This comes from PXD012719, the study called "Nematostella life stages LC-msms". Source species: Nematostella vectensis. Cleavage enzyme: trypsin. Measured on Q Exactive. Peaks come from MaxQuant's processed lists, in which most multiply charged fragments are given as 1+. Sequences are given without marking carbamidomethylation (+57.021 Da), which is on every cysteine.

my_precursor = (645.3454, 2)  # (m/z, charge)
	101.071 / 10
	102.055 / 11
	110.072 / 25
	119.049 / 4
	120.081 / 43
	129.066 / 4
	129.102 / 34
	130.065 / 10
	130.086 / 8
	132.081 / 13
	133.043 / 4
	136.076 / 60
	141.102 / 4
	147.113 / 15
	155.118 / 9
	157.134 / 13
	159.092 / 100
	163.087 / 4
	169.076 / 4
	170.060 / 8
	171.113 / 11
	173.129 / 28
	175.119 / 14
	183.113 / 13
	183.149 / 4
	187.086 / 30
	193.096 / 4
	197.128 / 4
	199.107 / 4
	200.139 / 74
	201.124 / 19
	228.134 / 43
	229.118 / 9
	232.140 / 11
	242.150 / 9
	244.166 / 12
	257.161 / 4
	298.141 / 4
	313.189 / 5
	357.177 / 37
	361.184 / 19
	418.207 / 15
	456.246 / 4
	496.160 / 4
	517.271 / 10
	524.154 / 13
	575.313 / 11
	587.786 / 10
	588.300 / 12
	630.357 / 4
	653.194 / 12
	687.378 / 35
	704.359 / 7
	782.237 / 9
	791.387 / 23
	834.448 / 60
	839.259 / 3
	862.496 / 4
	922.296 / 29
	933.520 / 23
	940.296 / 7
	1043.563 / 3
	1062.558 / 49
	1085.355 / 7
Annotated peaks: imm E at 102.055 | imm F at 120.081 | internal-GL at 171.113 | y(1) at 175.119 | a(2) at 200.139 | internal-EV-28 at 201.124 | b(2) at 228.134 | internal-EV at 229.118 | y(2) at 232.140 | b(3) at 357.177 | y(3) at 361.184 | y(4) at 418.207 | b(4) at 456.246 | y(5) at 517.271 | y(6) at 630.357 | y(7) at 687.378 | y(8) at 834.448 | y(9) at 933.520 | y(10) at 1062.558
Peptide call: NIEVFGLVGEGR
Conf.: almost certain
Chemical formula: C57H92N16O18
Calculated monoisotopic mass: 1288.6776 Da
Precursor error: -1.0 ppm
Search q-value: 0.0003
Species: Nematostella vectensis
Measured neutral mass: 1288.676 Da